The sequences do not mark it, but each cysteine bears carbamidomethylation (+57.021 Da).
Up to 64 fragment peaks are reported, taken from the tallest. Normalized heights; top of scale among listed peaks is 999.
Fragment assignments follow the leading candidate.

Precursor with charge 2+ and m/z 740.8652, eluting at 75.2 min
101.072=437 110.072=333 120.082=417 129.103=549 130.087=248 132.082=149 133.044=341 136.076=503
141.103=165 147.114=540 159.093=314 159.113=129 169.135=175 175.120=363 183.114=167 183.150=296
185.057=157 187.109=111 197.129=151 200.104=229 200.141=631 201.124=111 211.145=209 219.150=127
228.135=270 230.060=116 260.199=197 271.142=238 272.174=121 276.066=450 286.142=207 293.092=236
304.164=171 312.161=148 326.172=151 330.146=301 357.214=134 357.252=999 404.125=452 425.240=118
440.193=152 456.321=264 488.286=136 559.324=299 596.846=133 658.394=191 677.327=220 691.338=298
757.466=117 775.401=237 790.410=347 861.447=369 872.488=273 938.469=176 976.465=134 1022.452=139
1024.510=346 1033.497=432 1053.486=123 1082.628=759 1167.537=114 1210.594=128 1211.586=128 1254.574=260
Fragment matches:
136.076  Y immonium
101.072  a1
861.447  y9
175.120  y1
790.410  y8
1024.510  y10
159.093  W immonium
691.338  y7
228.135  int. AVG
271.142  b3
200.104  b2
286.142  int. VGE
440.193  b4-17
976.465  b9
1210.594  y11
Candidate: QAAWYAVGETAASR, 0.99
Formula: C65H97N19O21
Explained intensity: 26%
Bond coverage: 8 of 13
Protein match: Sidoreflexin (CAALFM_C109470CA, Q5APF5)
Protein's organism: Candida albicans
Residues the ladder does not order: Q1-A2, G8-E9, T10-S13

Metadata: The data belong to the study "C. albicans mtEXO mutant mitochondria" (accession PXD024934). Material from Candida albicans was analysed. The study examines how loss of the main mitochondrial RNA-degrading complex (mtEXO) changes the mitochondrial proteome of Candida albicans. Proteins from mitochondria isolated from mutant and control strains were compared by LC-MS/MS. Enzyme used for proteolysis: trypsin. The peptide ions were fragmented by HCD; the mass spectrometer was LTQ Orbitrap Elite.